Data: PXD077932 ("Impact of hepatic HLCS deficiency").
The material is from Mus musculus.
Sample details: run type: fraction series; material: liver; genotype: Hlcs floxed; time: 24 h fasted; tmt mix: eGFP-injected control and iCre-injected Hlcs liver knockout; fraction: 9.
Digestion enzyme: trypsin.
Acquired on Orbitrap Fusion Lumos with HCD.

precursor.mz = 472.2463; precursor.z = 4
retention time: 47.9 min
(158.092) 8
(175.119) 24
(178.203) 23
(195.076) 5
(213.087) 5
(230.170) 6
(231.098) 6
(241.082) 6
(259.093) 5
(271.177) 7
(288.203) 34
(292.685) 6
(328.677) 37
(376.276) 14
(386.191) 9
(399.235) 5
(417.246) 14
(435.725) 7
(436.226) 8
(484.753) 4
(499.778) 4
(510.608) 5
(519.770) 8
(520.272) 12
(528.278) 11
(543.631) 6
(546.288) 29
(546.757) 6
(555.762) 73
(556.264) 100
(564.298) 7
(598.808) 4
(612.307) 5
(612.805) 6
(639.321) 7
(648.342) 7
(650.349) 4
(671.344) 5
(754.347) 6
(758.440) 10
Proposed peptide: EEVDVRREDLVEEIR
Estimated confidence: strong
Runners-up: none in contention
Mods: none | Precursor error: +1.0 ppm | Bond coverage: 6 of 14 | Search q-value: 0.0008 | Species: Mus musculus | Measured neutral mass: 1884.956 Da
Peak annotations: 556.264 [b9-H2O^2+ iso1], 555.762 [b9-H2O^2+], 288.203 [y2], 546.288 [y4], 175.119 [y1], 417.246 [y3], 528.278 [y4-H2O], 758.440 [y6], 158.092 [y1-NH3], 271.177 [y2-NH3], 612.805 [b10-H2O^2+ iso1], 241.082 [b2-H2O], 231.098 [a2], 612.307 [b10-H2O^2+], 399.235 [y3-H2O], 259.093 [b2]